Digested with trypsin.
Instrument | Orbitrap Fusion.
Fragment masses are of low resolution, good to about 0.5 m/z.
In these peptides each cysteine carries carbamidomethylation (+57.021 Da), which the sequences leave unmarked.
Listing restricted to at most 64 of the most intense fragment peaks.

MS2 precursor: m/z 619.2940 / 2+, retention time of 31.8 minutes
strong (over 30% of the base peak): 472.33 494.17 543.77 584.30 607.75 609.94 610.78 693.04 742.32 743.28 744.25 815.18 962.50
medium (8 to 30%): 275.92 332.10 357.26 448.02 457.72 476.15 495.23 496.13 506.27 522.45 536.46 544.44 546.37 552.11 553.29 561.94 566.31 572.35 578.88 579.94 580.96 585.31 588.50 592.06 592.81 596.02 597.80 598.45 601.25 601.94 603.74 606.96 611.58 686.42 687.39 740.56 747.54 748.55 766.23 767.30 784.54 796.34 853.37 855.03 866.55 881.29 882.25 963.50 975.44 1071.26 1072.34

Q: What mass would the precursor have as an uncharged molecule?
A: With 1.00728 as the proton mass, (m/z − 1.00728) × 2 = 1236.573 Da.

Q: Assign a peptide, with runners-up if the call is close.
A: DCFETLDPLK (very high)

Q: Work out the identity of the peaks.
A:
y3: 357.26
y4: 472.33
y5: 585.31
y6: 686.42
y8: 962.50
y9 2+: 561.94
b2: 275.92
b4: 552.11
b6: 766.23
b7: 881.29
a7: 853.37
precursor-H2O 2+: 609.94
b4 M+1: 553.29
y6 M+1: 687.39
b6 M+1: 767.30
b7 M+1: 882.25
y8 M+1: 963.50

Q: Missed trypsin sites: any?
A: It has none.

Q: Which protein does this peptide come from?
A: TetR family transcriptional regulator (B2M23_12700, A0AAC9W352), residues 161 to 170.